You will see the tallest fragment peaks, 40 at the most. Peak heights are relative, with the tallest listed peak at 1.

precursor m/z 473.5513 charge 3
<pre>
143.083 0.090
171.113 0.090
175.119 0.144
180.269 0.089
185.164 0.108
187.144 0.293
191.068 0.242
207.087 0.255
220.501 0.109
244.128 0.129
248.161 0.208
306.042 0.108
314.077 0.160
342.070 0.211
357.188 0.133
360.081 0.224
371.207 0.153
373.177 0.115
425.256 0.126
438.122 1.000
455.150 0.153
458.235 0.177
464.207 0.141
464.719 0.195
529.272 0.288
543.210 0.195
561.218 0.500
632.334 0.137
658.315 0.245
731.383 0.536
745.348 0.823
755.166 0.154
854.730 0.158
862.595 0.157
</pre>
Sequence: KDDDSLSEASHSK
Confidence: 0.99
Competing matches: none
Formula: C56H91N17O26; Precursor mass error: -0.0 ppm; Explained intensity: 36%; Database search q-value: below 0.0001; From protein: Zinc finger protein 740 (ZNF740, Q8NDX6); Observed mass: 1417.632 Da
Ion assignments: 745.348 [y7+], 561.218 [b5+], 529.272 [y5+], 658.315 [y6+], 464.719 [y9-NH3++], 543.210 [b5-H2O+], 458.235 [y4+], 371.207 [y3+], 244.128 [b2+], 373.177 [y7++]

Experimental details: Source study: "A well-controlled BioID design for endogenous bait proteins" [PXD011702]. Material from Homo sapiens was analysed. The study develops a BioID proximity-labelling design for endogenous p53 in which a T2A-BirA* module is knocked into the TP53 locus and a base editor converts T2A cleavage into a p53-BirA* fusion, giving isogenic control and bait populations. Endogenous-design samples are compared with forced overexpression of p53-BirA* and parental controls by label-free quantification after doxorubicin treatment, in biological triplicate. Experimental condition: strain: HCT116; material: cells; treatment: doxorubicin and biotin; dose: doxorubicin 1 µM; biotin 50 µM; time: 24 h; medium: McCoy's 5A with dialyzed FBS; extract: streptavidin enrichment of biotinylated proteins. The protease used was trypsin. The peptides were measured on Q Exactive. Peaks come from MaxQuant's processed lists, in which most multiply charged fragments are given as 1+.